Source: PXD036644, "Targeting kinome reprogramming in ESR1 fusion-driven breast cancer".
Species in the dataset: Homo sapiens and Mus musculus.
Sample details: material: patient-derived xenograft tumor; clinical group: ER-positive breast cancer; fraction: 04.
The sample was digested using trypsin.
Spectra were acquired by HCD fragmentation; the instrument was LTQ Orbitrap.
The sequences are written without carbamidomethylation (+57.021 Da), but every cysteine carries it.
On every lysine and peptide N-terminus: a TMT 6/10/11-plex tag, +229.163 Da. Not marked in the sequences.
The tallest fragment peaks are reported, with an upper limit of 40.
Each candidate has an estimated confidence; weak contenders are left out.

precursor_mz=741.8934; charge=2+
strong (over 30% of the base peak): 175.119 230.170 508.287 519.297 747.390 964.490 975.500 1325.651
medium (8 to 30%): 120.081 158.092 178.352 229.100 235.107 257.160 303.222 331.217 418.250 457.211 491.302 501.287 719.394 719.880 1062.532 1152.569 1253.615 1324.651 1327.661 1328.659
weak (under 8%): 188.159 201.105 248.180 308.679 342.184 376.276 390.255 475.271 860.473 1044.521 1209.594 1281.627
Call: TSTPMIDSFVR, confident
Modifications: only the fixed ones | Theoretical neutral mass: 1481.7751 Da | Precursor error: -1.9 ppm | Intensity explained: 80% | Bonds covered: 9 of 10 | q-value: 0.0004 | Neutral mass: 1481.772 Da | Termini: one end was not made by the enzyme
Annotation:
120.081: immonium F
158.092: y1-NH3
175.119: y1
201.105: int PM-CO
229.100: int PM
230.170: whole tag
235.107: int SF
257.160: y2-NH3
303.222: a1
331.217: b1
342.184: int PMI
390.255: a2
418.250: b2
457.211: int PMID
491.302: a3
501.287: b3-H2O
508.287: y4
519.297: b3
719.394: a5
747.390: b5
860.473: b6
964.490: y8
975.500: b7
1044.521: b8-H2O
1062.532: b8
1152.569: y10
1209.594: b9